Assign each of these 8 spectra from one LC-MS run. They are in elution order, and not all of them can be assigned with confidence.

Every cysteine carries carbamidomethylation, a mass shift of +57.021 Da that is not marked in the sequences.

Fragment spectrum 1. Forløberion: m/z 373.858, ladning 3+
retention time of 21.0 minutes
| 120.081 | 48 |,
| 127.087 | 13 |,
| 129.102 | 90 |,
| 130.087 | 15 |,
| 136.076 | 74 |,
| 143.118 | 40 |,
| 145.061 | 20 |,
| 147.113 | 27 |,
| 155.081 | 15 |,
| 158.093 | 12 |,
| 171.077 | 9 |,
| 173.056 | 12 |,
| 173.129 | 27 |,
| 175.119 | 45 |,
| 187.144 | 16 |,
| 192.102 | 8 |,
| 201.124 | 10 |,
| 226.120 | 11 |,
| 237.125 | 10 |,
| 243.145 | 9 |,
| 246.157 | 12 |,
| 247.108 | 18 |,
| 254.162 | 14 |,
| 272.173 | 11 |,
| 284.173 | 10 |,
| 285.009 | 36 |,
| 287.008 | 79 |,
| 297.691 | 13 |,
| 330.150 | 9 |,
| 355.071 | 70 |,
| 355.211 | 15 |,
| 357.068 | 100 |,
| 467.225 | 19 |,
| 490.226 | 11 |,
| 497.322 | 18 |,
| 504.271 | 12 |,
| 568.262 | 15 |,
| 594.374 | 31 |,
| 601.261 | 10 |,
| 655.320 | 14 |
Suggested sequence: RPTFQDEAR
Estimated probability: 80%
Lower-ranked matches: something unlisted (20%)
Peak annotations: 175.119 (y1) | 246.157 (y2) | 490.226 (y4) | 254.162 (b2) | 355.211 (b3) | 158.093 (y1-17) | 601.261 (y5-17) | 120.081 (imm F)

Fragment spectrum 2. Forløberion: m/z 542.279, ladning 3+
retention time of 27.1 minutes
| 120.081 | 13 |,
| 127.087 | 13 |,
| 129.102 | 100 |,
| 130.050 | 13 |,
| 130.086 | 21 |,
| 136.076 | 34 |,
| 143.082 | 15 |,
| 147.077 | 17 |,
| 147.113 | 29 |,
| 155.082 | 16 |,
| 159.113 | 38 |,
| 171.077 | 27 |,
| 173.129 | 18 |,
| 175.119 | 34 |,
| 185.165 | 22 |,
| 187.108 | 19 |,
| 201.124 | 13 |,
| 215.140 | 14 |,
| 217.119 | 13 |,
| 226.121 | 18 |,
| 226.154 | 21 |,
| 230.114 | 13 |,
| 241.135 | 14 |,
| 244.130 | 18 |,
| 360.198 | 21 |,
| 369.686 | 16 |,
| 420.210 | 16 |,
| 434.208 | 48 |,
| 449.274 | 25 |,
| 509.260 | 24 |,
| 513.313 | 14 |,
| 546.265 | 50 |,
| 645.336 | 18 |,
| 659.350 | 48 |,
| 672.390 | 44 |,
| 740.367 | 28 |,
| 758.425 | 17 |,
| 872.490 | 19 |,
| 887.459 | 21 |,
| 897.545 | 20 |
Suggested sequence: unknown

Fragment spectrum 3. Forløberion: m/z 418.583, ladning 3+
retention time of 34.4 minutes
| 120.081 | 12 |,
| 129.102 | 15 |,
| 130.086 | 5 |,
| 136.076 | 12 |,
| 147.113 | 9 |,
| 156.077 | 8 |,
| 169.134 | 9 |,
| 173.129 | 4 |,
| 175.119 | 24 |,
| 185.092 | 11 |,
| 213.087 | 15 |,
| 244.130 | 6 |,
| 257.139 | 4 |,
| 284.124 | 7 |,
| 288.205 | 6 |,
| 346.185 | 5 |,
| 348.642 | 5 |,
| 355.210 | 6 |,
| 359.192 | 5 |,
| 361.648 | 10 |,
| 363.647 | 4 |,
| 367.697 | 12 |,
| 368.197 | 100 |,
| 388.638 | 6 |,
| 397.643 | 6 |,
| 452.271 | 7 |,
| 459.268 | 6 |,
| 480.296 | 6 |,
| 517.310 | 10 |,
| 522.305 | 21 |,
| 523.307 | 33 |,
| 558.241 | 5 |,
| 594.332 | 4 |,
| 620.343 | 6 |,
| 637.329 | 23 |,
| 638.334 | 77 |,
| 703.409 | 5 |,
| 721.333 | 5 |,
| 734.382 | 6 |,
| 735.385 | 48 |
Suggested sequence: RPTPVSVTIQR
Estimated probability: 65%
Lower-ranked matches: something unlisted (35%)
Peak annotations: 175.119 (y1) | 517.310 (y4) | 703.409 (y6) | 355.210 (b3) | 620.343 (b6-18)

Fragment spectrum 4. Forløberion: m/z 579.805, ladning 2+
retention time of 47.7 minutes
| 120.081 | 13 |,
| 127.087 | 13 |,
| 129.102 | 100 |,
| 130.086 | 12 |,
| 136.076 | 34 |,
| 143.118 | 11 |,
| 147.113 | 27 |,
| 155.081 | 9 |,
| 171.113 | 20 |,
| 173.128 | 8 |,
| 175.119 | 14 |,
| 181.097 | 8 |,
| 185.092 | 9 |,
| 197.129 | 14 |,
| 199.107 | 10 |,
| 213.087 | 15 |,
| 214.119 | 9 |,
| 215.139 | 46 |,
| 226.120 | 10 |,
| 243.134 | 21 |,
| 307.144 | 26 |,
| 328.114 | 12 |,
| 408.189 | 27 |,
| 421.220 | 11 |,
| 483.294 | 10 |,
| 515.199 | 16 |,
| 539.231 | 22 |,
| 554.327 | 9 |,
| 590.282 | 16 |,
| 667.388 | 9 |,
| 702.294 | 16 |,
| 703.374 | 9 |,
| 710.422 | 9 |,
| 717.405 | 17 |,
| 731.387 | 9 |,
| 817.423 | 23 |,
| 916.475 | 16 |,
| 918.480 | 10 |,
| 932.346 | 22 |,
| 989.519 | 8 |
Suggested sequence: ELVNIDNDVK
Estimated probability: 80%
Lower-ranked matches: something unlisted (20%)
Peak annotations: 147.113 (y1) | 590.282 (y5) | 703.374 (y6) | 916.475 (y8) | 243.134 (b2) | 129.102 (y1-18) | 130.086 (y1-17) | 215.139 (a2)

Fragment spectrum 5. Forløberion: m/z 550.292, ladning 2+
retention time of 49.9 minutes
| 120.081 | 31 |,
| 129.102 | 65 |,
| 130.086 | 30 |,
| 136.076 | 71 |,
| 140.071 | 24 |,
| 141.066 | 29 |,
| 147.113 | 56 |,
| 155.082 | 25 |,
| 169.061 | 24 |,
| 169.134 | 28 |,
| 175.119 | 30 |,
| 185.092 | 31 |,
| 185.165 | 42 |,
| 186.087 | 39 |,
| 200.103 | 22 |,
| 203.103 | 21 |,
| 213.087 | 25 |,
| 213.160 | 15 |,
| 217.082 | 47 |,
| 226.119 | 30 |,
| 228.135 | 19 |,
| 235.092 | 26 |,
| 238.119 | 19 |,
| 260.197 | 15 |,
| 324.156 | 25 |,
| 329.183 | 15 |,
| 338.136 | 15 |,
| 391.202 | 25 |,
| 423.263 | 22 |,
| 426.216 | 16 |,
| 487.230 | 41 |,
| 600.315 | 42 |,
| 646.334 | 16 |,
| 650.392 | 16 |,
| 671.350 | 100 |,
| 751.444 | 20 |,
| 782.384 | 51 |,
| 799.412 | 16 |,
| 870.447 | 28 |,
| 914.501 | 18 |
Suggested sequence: ANYTNIYIK
Estimated probability: 95%
Peak annotations: 147.113 (y1) | 260.197 (y2) | 423.263 (y3) | 650.392 (y5) | 751.444 (y6) | 914.501 (y7) | 186.087 (b2) | 129.102 (y1-18) | 130.086 (y1-17) | 169.061 (b2-17) | 329.183 (TNI internal) | 391.202 (NIY internal) | 136.076 (imm Y)

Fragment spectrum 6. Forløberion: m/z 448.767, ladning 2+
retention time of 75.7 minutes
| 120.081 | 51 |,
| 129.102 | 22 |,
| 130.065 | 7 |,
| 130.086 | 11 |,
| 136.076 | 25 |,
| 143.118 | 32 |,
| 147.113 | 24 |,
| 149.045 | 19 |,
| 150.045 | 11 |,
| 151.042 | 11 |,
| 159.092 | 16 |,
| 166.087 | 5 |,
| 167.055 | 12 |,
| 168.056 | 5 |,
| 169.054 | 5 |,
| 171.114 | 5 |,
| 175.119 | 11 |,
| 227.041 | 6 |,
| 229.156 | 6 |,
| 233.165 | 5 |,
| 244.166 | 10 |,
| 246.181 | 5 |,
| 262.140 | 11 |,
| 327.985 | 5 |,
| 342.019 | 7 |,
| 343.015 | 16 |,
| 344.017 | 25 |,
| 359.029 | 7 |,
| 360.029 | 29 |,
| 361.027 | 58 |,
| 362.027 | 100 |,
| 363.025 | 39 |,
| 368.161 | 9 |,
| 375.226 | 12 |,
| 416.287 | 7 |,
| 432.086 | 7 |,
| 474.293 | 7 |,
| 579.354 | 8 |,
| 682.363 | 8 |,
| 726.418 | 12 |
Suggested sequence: GLFYGLVK
Estimated probability: 90%
Peak annotations: 147.113 (y1) | 246.181 (y2) | 416.287 (y4) | 579.354 (y5) | 726.418 (y6) | 171.114 (b2) | 129.102 (y1-18) | 130.086 (y1-17) | 229.156 (y2-17) | 143.118 (a2) | 368.161 (FYG internal) | 120.081 (imm F) | 136.076 (imm Y)

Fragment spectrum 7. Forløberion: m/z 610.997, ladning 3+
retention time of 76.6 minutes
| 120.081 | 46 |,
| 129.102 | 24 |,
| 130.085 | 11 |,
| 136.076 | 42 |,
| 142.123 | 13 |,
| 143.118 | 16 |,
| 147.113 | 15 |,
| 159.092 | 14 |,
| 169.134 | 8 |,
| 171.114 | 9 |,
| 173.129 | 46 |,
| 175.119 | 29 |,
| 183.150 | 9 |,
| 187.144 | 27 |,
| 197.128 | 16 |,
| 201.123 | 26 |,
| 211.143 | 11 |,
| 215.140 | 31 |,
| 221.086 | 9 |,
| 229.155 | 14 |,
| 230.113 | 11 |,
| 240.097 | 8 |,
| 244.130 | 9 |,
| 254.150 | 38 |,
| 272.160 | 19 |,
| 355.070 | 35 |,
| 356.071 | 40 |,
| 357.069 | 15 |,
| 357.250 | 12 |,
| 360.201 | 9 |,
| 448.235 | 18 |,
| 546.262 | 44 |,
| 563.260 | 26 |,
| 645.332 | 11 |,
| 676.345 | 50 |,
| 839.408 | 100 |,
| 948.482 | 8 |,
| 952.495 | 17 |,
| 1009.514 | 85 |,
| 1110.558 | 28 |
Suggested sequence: SLLAFHTLTTTVADANR
Estimated probability: 85%
Lower-ranked matches: something unlisted (15%)
Peak annotations: 175.119 (y1) | 360.201 (y3) | 546.262 (y5) | 645.332 (y6) | 948.482 (y9) | 201.123 (b2) | 173.129 (a2) | 254.150 (TVA-18 internal) | 272.160 (TVA internal) | 120.081 (imm F)

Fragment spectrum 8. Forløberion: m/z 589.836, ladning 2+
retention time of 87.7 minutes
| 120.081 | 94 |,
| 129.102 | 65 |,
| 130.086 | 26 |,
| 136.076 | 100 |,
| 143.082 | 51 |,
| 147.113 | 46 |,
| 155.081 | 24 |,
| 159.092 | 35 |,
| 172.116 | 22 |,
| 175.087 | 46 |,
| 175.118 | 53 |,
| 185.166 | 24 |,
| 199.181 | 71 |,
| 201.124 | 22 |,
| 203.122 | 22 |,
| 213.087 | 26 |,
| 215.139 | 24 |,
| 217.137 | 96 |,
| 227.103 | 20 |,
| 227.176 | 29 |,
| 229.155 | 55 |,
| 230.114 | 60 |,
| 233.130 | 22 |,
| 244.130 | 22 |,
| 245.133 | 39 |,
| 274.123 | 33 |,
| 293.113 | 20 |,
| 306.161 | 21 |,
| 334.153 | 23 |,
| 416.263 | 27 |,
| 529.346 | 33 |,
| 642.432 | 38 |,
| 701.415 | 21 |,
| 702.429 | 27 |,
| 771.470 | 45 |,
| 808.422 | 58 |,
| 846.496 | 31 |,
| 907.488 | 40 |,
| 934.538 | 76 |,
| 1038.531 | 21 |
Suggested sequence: MLYELIGIAR
Estimated probability: 98%
Peak annotations: 175.118 (y1) | 416.263 (y4) | 529.346 (y5) | 642.432 (y6) | 771.470 (y7) | 934.538 (y8) | 245.133 (b2) | 217.137 (a2) | 136.076 (imm Y)

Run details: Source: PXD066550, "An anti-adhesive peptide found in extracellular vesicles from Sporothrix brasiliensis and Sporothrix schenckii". Organism(s): Sporothrix sp. Extracellular vesicles were isolated from two sporotrichosis agents, Sporothrix brasiliensis and Sporothrix schenckii, grown on solid medium, and their protein cargo was characterised by label-free proteomics to find shared and species-specific components. Three biological replicates per species were run, mostly in technical duplicate. Enzyme: trypsin. For these measurements the instrument was Orbitrap Exploris 480 and fragmentation was done by HCD.